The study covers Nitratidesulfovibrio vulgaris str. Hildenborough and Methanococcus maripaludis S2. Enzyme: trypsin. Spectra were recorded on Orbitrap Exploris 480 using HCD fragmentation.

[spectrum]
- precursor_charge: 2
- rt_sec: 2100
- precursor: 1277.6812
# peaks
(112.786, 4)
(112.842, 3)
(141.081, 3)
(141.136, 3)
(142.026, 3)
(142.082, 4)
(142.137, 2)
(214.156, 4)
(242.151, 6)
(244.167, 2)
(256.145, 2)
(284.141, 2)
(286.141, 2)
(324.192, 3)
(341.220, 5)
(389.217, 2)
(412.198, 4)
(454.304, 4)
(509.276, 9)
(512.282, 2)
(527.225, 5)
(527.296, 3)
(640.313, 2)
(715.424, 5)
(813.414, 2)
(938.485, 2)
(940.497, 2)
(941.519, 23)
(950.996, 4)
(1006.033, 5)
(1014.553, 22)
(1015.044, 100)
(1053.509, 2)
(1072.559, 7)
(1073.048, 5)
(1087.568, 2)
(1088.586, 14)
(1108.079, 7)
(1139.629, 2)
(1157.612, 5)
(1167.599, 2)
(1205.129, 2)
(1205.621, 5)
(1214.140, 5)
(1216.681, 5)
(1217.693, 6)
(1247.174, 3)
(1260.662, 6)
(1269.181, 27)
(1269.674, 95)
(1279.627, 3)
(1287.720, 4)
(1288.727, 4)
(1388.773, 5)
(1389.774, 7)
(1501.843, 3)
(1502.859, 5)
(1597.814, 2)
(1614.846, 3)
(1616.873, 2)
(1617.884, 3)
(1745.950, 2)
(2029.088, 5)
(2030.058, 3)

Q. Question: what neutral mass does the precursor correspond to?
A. 2553.348 Da, from (m/z − 1.00728) × 2.

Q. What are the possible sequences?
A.
#1 QLVADPWQDITAKFPEGLRGQGK [very strong]

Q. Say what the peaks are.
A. 1269.181 [parent-NH3++], 941.519 [y9], 1014.553 [y18++], 1088.586 [y10], 509.276 [b5-H2O], 1389.774 [y13 M+1], 242.151 [b2], 1217.693 [y11 M+1], 1388.773 [y13], 527.225 [internal-DPWQ], 1502.859 [y14 M+1], 715.424 [y7], 1216.681 [y11], 1205.621 [y22-NH3++ M+1], 1006.033 [y18-NH3++], 341.220 [b3], 1288.727 [y12 M+1], 214.156 [a2], 1287.720 [y12], 412.198 [internal-PWQ], 1617.884 [y15 M+1], 1501.843 [y14], 324.192 [b3-NH3], 640.313 [internal-PWQDI], 1053.509 [b9], 1616.873 [y15], 1205.129 [y22-NH3++], 286.141 [internal-VAD], 389.217 [y4], 938.485 [b8], 1167.599 [b21-NH3++]

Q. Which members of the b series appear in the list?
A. b2, b3, b8 and b9.